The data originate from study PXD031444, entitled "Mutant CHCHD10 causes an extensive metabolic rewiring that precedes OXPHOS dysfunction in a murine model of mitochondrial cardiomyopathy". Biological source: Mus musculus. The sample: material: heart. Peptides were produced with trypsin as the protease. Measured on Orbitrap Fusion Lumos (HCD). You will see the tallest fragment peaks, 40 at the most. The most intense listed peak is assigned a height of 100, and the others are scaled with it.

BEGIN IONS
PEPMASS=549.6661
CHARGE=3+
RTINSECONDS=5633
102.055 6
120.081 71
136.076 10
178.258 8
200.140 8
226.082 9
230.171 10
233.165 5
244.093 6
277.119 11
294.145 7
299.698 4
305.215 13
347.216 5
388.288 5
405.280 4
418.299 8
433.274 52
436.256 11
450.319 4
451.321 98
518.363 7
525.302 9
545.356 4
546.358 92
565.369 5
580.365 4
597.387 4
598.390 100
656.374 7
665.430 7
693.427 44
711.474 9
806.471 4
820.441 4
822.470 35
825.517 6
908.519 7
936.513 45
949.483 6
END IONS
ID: [+304.2071]-QLFENLFK[+304.2071], probability 0.99
Modifications: a TMTpro tag on the N-terminus and a TMTpro tag on K8; Mass error: +4.6 ppm; Explained intensity: 83%; Bonds covered: 7 of 7; Source protein: AFG1-like ATPase (Afg1l, Q3V384); Position in protein: 228-235; Neutral mass: 1645.976 Da
Ion assignments: 102.06 -> imm(E); 120.08 -> imm(F); 226.08 -> EN-H2O internal; 244.09 -> EN internal; 277.12 -> FE internal; 299.70 -> y_2 2+; 305.22 -> whole tag; 405.28 -> a_1; 433.27 -> b_1; 451.32 -> y_1; 518.36 -> a_2; 546.36 -> b_2; 598.39 -> y_2; 665.43 -> a_3; 693.43 -> b_3; 711.47 -> y_3; 822.47 -> b_4; 825.52 -> y_4; 908.52 -> a_5; 936.51 -> b_5